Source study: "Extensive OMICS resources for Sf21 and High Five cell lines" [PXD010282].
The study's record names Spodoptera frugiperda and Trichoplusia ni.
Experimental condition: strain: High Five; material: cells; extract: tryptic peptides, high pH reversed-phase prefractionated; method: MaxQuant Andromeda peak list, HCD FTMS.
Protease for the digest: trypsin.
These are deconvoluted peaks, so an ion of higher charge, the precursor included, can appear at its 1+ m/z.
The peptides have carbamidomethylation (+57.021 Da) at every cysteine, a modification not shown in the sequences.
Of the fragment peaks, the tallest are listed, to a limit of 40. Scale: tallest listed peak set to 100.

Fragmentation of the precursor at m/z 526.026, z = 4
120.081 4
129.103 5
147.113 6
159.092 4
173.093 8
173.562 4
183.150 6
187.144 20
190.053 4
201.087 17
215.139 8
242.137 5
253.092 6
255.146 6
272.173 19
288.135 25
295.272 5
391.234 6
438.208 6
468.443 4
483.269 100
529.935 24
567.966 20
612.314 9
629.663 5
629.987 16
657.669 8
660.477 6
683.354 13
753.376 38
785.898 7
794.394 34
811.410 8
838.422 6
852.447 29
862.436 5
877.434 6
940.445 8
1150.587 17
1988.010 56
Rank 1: ITWIHN(+0.98)GKPIEQAEPNPR
Match confidence: good
Runners-up: n/a
Modified residues: deamidation on N6; Monoisotopic mass: 2100.0752 Da; Share of listed intensity explained: 69%; Bonds covered: 10 of 17; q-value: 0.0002; Measured neutral mass: 2100.075 Da
Annotated peaks:
120.081 4 ?
129.103 5 ?
147.113 6 ?
159.092 4 imm. W
173.093 8 internal AE-28
173.562 4 ?
183.150 6 ?
187.144 20 a2
190.053 4 ?
201.087 17 internal AE
215.139 8 b2
242.137 5 y4^2+
253.092 6 internal HN(+0.98)
255.146 6 y2-17
272.173 19 y2
288.135 25 internal TW
295.272 5 ?
391.234 6 ?
438.208 6 internal HN(+0.98)GK
468.443 4 ?
483.269 100 y4
529.935 24 y14^3+
567.966 20 ?
612.314 9 y5
629.663 5 y16^3+
629.987 16 ?
657.669 8 ?
660.477 6 ?
683.354 13 y6
753.376 38 ?
785.898 7 y14-17^2+
794.394 34 y14^2+
811.410 8 y7
838.422 6 ?
852.447 29 ?
862.436 5 ?
877.434 6 ?
940.445 8 y8
1150.587 17 y10
1988.010 56 y17